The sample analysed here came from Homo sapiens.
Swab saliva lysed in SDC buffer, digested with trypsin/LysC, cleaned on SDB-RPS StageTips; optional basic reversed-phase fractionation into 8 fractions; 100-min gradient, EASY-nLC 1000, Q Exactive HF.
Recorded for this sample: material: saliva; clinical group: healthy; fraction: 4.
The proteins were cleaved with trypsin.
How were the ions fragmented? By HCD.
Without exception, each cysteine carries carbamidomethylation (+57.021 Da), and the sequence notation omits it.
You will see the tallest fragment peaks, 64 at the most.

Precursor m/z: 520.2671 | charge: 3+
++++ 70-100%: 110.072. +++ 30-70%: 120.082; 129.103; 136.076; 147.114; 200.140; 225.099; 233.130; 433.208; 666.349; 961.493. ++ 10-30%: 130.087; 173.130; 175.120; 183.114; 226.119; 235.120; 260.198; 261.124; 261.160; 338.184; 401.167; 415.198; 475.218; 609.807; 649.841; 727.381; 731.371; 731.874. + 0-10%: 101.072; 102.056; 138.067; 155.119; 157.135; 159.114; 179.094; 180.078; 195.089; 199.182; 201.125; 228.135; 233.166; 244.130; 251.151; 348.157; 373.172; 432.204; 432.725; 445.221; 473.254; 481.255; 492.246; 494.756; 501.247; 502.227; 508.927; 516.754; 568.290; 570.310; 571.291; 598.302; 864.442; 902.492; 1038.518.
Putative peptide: PYSLHPHGVFYNK
Chance of being right: 99%
Mods: none
Elemental formula: C75H103N19O18
Mass error: +4.2 ppm
Intensity explained: 59%
Bonds covered: 11 of 12
Organism: Homo sapiens
Stretches of unproven order: L4-H5
Fragment matches: 147.114 -> y1; 261.160 -> y2; 571.291 -> y4; 727.381 -> y6; 864.442 -> y7; 432.725 -> y7++; 961.493 -> y8; 481.255 -> y8++; 649.841 -> y11++; 731.371 -> y12++; 261.124 -> b2; 348.157 -> b3; 598.302 -> b5; 445.221 -> b8++; 494.756 -> b9++; 568.290 -> b10++; 129.103 -> y1-H2O; 130.087 -> y1-NH3; 244.130 -> y2-NH3; 233.130 -> a2; 570.310 -> a5; 173.130 -> int. SL-CO; 183.114 -> int. SL-H2O; 195.089 -> int. HG; 201.125 -> int. SL; 235.120 -> int. HP; 251.151 -> int. LH; 338.184 -> int. SLH; 501.247 -> int. YSLH; 110.072 -> immonium H; 120.082 -> immonium F; 136.076 -> immonium Y; 731.874 -> y12++ isotope